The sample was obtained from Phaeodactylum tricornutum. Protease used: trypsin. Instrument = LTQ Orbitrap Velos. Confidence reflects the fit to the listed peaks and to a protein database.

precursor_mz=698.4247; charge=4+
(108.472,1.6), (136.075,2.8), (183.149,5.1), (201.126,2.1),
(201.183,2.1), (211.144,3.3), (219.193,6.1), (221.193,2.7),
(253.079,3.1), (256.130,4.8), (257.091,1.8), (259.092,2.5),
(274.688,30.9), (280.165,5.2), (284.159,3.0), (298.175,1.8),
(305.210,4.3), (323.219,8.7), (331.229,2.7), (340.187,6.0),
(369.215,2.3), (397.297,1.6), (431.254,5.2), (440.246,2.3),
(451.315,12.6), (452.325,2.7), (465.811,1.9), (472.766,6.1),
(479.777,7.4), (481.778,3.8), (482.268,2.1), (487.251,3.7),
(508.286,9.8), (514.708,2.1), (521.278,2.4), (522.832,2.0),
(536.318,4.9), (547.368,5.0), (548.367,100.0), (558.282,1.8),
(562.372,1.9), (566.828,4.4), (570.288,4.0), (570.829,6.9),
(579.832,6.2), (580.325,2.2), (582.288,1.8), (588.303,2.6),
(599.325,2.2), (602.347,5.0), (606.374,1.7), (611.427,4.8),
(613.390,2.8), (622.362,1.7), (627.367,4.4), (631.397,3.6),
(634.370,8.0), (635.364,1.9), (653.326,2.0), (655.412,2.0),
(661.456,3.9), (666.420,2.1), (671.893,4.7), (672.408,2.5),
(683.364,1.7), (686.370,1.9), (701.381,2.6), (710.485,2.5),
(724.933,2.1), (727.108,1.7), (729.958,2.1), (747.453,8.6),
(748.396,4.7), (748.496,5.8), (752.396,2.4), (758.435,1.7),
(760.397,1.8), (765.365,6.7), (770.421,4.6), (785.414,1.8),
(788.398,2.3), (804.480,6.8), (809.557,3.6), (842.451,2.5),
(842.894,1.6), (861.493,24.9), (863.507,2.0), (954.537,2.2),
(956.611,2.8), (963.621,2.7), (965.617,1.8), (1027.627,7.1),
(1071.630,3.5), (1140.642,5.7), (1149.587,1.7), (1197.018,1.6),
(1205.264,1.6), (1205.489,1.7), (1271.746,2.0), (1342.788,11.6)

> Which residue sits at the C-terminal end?
K = lysine.

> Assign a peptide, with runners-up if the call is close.
[iTRAQ8plex]-SELLGGPLSLAPLEFTLSIPK[iTRAQ8plex]
Confidence in the match: 90%

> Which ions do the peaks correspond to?
183.149 (PL-CO internal) | 211.144 (PL internal) | 274.688 (y2 2+) | 280.165 (PLS-H2O internal) | 298.175 (PLS internal) | 305.210 (intact tag) | 331.229 (y3 2+) | 340.187 (PLE internal) | 451.315 (y1) | 487.251 (PLEF internal) | 521.278 (b2) | 548.367 (y2) | 588.303 (PLEFT internal) | 606.374 (a3) | 634.370 (b3) | 661.456 (y3) | 701.381 (PLEFTL internal) | 724.933 (y10 2+) | 747.453 (b4) | 804.480 (b5) | 861.493 (b6) | 1071.630 (b8) | 1140.642 (b9-H2O) | 1271.746 (b10) | 1342.788 (b11)

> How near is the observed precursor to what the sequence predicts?
Calc. m/z 698.4174, error +10.5 ppm.

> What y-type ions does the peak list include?
y1, y2, y3 and y10.

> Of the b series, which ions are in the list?
b2, b3, b4, b5, b6, b8, b10 and b11.